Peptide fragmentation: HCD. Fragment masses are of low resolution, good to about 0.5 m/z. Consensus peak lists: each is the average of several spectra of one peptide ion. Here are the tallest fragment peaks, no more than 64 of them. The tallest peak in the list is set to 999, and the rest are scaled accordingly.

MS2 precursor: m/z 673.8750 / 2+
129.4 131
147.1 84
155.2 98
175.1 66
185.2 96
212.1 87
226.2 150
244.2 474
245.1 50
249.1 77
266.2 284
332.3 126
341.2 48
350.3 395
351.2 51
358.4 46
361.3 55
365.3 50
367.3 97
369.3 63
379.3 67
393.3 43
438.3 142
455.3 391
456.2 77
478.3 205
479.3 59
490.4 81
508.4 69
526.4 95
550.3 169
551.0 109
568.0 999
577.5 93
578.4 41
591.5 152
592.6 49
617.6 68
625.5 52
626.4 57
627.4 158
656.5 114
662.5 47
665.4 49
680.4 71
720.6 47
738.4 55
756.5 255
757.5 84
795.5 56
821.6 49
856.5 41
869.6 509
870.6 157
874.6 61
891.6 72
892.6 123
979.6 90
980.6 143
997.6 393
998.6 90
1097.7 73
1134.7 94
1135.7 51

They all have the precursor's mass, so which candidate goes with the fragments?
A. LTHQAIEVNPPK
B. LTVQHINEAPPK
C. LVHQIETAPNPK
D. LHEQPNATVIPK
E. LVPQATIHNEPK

C, sequence LVHQIETAPNPK. Matches (b and y ions) = 8 for A, 4 for B, 18 for C, 6 for D and 8 for E.

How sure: very strong, 99%
Ions assigned:
y1 147.1
y2 244.2
y3 358.4
y4 455.3
y5 526.4
y6 627.4
y7 756.5
y8 869.6
y9 997.6
y10 1134.7
y10²⁺ 568.0
y11²⁺ 617.6
b3 350.3
b4 478.3
b5 591.5
b6 720.6
b7 821.6
b8 892.6
y2-H2O 226.2
y3-NH3 341.2
y4-NH3 438.3
y5-H2O 508.4
y7-H2O 738.4
y9-H2O 979.6
y9-NH3 980.6
y9-H2O²⁺ 490.4
b3-H2O 332.3
b8-H2O 874.6
a2 185.2
b3 isotope 351.2
y4 isotope 456.2
b4 isotope 479.3
b5 isotope 592.6
y7 isotope 757.5
y8 isotope 870.6
y9 isotope 998.6
y10 isotope 1135.7